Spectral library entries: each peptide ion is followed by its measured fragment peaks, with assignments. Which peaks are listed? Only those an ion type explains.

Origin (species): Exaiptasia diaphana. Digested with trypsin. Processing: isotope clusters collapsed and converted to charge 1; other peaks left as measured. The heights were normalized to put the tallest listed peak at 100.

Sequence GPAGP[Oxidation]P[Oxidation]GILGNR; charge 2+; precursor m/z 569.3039
983.528=47[y10] 912.491=59[y9] 855.470=100[y8]
742.423=49[y7] 629.375=10[y6] 459.268=5[y4]
284.125=3[internal GP[Oxidation]P[Oxidation]] 283.141=3[b4] 255.145=3[a4]
226.119=18[b3] 208.109=8[b3-H2O] 175.120=35[y1]
171.077=11[internal GP[Oxidation]] 169.098=6[internal PA] 158.093=3[y1-NH3]
155.082=41[b2] 143.082=7[internal GP[Oxidation]-CO] 141.103=7[internal PA-CO]
127.087=43[a2] 112.087=3[immonium R-NH3]
Confidence: 90%